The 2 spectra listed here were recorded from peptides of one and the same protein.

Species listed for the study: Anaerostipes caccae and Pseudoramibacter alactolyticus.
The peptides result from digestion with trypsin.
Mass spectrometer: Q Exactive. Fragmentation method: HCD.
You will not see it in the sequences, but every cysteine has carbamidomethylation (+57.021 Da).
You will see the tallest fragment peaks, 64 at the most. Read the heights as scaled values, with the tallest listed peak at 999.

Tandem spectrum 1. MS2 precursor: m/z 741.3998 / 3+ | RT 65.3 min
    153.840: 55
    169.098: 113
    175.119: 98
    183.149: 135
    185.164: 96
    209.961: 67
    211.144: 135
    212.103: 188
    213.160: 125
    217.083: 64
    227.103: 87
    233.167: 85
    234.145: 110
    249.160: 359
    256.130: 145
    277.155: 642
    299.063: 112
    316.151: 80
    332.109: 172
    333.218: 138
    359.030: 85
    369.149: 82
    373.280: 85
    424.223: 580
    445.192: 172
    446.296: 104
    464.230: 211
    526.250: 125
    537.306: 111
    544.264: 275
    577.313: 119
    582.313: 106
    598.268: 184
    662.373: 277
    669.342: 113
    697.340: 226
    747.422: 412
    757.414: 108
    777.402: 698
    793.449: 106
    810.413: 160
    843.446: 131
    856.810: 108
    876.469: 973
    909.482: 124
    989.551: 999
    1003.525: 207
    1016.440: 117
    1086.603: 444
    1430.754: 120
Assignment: YLFLPASPNMVLVDTDIVSK, probability 0.99
Peak annotations:
    153.840: 55 unknown
    169.098: 113 internal PA
    175.119: 98 unknown
    183.149: 135 internal LP-28
    185.164: 96 internal VL-28
    209.961: 67 unknown
    211.144: 135 internal LP
    212.103: 188 internal PN
    213.160: 125 internal VL
    217.083: 64 internal DT
    227.103: 87 unknown
    233.167: 85 unknown
    234.145: 110 y2
    249.160: 359 a2
    256.130: 145 internal PAS
    277.155: 642 b2
    299.063: 112 unknown
    316.151: 80 internal VDT
    332.109: 172 internal DTD
    333.218: 138 unknown
    359.030: 85 unknown
    369.149: 82 unknown
    373.280: 85 unknown
    424.223: 580 b3
    445.192: 172 internal DTDI
    446.296: 104 y4
    464.230: 211 unknown
    526.250: 125 unknown
    537.306: 111 b4
    544.264: 275 unknown
    577.313: 119 unknown
    582.313: 106 unknown
    598.268: 184 internal PASPNM
    662.373: 277 y6
    669.342: 113 unknown
    697.340: 226 unknown
    747.422: 412 unknown
    757.414: 108 unknown
    777.402: 698 y7
    793.449: 106 unknown
    810.413: 160 unknown
    843.446: 131 y16^2+
    856.810: 108 unknown
    876.469: 973 y8
    909.482: 124 unknown
    989.551: 999 y9
    1003.525: 207 b9
    1016.440: 117 unknown
    1086.603: 444 unknown
    1430.754: 120 y13

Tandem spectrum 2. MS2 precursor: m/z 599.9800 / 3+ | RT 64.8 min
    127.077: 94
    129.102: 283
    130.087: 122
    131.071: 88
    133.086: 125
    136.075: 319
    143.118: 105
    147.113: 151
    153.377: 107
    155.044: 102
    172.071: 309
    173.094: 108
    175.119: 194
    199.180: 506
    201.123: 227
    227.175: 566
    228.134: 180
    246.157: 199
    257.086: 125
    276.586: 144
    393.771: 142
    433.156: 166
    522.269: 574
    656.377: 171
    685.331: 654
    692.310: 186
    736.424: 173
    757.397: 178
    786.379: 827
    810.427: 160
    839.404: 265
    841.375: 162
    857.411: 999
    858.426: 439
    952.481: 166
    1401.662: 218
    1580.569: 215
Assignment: LLVAGMGDALATYFEAR, probability 0.99
Peak annotations:
    127.077: 94 unknown
    129.102: 283 unknown
    130.087: 122 unknown
    131.071: 88 unknown
    133.086: 125 unknown
    136.075: 319 Imm-Y
    143.118: 105 unknown
    147.113: 151 unknown
    153.377: 107 unknown
    155.044: 102 unknown
    172.071: 309 unknown
    173.094: 108 internal AT
    175.119: 194 y1
    199.180: 506 a2
    201.123: 227 unknown
    227.175: 566 b2
    228.134: 180 internal VAG
    246.157: 199 y2
    257.086: 125 unknown
    276.586: 144 unknown
    393.771: 142 unknown
    433.156: 166 unknown
    522.269: 574 y4
    656.377: 171 unknown
    685.331: 654 y5
    692.310: 186 unknown
    736.424: 173 unknown
    757.397: 178 b8
    786.379: 827 y6
    810.427: 160 b9-18
    839.404: 265 y7-18
    841.375: 162 unknown
    857.411: 999 y7
    858.426: 439 unknown
    952.481: 166 y8-18
    1401.662: 218 y13
    1580.569: 215 unknown

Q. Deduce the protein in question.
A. Glycerol dehydrogenase (ANACAC_02454, B0MFB9, Anaerostipes caccae).

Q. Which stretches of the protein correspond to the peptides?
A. YLFLPASPNMVLVDTDIVSK (138-157), LLVAGMGDALATYFEAR (162-178).

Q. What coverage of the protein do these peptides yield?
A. Of the 360 residues in the protein, the peptides cover 37, or 10%.